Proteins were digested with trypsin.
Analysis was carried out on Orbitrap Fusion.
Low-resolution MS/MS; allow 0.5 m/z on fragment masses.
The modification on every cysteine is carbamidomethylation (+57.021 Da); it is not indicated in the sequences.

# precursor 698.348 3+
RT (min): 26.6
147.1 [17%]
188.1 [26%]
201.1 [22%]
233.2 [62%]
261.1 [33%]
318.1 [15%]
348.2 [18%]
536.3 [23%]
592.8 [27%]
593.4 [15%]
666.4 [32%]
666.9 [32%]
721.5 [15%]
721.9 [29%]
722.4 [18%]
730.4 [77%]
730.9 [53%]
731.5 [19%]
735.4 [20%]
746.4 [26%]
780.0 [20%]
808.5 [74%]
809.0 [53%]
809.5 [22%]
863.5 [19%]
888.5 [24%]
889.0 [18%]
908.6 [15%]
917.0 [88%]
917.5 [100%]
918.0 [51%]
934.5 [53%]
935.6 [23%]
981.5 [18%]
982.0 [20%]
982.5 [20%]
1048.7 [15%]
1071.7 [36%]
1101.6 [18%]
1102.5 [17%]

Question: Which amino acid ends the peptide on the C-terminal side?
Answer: K (lysine).

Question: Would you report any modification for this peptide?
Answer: No, none to report.

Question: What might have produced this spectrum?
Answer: MEGCGVQFLGQIRPGSAGTK
Est. probability: 0.99

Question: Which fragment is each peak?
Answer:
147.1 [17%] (y1+)
188.1 [26%] (none)
201.1 [22%] (none)
233.2 [62%] (a2+)
261.1 [33%] (b2+)
318.1 [15%] (b3+)
348.2 [18%] (none)
536.3 [23%] (y11++)
592.8 [27%] (y12++ or y17+++)
593.4 [15%] (none)
666.4 [32%] (y13++)
666.9 [32%] (none)
721.5 [15%] (y14-H2O++)
721.9 [29%] (none)
722.4 [18%] (none)
730.4 [77%] (y14++)
730.9 [53%] (none)
731.5 [19%] (none)
735.4 [20%] (none)
746.4 [26%] (none)
780.0 [20%] (y15++)
808.5 [74%] (y16++)
809.0 [53%] (none)
809.5 [22%] (none)
863.5 [19%] (none)
888.5 [24%] (y17++)
889.0 [18%] (none)
908.6 [15%] (none)
917.0 [88%] (y18++)
917.5 [100%] (none)
918.0 [51%] (none)
934.5 [53%] (none)
935.6 [23%] (none)
981.5 [18%] (y19++)
982.0 [20%] (none)
982.5 [20%] (none)
1048.7 [15%] (none)
1071.7 [36%] (y11+)
1101.6 [18%] (none)
1102.5 [17%] (none)

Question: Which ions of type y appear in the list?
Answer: y1, y11, y13, y14, y15, y16, y17, y18 and y19.